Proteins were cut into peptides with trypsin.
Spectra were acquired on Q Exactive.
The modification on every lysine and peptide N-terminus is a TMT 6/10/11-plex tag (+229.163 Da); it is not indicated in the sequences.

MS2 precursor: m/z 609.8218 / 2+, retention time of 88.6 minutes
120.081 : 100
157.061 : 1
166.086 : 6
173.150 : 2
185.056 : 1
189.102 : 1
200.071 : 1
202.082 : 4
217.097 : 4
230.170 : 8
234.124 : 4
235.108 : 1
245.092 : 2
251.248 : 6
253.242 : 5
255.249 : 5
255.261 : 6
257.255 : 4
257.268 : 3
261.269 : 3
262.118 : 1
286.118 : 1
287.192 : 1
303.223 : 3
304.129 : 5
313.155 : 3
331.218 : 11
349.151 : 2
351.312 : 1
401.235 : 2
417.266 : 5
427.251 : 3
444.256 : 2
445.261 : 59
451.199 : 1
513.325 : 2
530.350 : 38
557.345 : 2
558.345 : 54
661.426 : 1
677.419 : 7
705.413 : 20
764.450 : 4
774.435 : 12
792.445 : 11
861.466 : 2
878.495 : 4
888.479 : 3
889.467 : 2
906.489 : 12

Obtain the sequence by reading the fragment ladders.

The neutral mass is 1217.629 Da for the 2+ precursor at m/z 609.8218.

b ladder as read from the N-terminus, with a proton (1.007) as the base:
b1 331.218: +330.211 = T with the terminal +229.16
b2 445.261: +114.043 = N
b3 558.345: +113.084 = L/I
b4 705.413: +147.068 = F
b5 792.445: +87.032 = S
b6 906.489: +114.044 = N
Whole peptide (MH+, less water) minus the last b ion: 294.14 = maybe F + F

Together the steps give TNLFSN<294.14>, with each open stretch written as its mass. L = Leu or Ile.

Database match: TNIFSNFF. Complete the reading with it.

294.14: FF, 294.137 by calculation
Peptide mass: 1217.628 Da (calculated).

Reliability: very strong, 99%
Interpreted peaks: imm(F) 120.081 | y1 166.086 | int(SN) 202.082 | int(FS-H2O) 217.097 | cleaved tag 230.170 | int(NF-CO) 234.124 | int(FS) 235.108 | int(NF) 262.118 | a1 303.223 | y2 313.155 | b1 331.218 | int(FSN) 349.151 | a2 417.266 | b2-H2O 427.251 | b2 445.261 | a3 530.350 | b3 558.345 | a4 677.419 | b4 705.413 | a5 764.450 | b5-H2O 774.435 | b5 792.445 | a6 878.495 | b6-H2O 888.479 | b6-NH3 889.467 | b6 906.489